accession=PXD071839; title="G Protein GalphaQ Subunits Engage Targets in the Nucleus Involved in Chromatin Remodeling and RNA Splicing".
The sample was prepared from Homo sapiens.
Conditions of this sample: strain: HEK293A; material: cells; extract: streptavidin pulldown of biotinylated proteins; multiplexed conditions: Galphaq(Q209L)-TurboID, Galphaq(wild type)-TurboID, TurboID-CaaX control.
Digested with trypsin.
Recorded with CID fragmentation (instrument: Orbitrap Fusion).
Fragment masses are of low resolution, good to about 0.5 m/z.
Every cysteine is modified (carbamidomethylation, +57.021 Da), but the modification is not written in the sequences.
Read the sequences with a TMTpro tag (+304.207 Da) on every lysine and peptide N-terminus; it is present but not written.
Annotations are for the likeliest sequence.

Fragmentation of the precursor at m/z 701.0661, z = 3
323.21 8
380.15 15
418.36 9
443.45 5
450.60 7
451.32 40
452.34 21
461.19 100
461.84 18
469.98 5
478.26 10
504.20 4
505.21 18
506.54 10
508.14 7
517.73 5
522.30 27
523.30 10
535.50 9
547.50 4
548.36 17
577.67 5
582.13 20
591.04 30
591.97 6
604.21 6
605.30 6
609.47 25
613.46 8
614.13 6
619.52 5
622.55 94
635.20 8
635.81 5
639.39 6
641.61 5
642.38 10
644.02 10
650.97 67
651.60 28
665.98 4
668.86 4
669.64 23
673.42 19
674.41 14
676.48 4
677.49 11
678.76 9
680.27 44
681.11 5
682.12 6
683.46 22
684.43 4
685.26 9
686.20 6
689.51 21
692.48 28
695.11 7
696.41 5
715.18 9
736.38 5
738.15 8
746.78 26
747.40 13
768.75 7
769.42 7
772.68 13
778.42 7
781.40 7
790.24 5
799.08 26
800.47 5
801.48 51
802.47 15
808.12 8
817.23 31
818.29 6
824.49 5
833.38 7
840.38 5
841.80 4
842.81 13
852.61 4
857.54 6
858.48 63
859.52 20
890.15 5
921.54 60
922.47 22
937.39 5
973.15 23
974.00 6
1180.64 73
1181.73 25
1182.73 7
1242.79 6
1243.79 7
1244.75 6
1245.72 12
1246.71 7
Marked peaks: 451.32: y1+ +K, 522.30: y2+ +A, 609.47: y3+ +S, 696.41: y4+ +S, 824.49: y5+ +Q, 921.54: y6+ +P, 461.19: y6++, 1243.79: y9+ +PPQ, 622.55: y9++, 650.97: y10++ +G, 715.18: y11++ +Q, 799.08: y13++ +PA, 418.36: b1+ +L, 673.42: b4+ +SPA, 801.48: b5+ +Q, 858.48: b6+ +G, 478.26: b7++ +P, 1180.64: b9+ +PQ, 591.04: b9++, 639.39: b10++ +P, 746.78: b12++ +QS, 613.46: y9-H2O++, 817.23: b14-H2O++, 523.30: y2+ 13C, 802.47: b5+ 13C, 859.52: b6+ 13C, 922.47: y6+ 13C, 1181.73: b9+ 13C, 1244.75: y9+ 13C
Hits:
- LSPAQGPPQPQSSAK | near certain, 99%
PTMs: only the fixed ones; Formula: C80[13C]14H155N21[15N]4O28; Mass error: -2.8 ppm; Backbone bonds with an ion: 12 of 14; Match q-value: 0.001; Species: Homo sapiens; Measured neutral mass: 2100.176 Da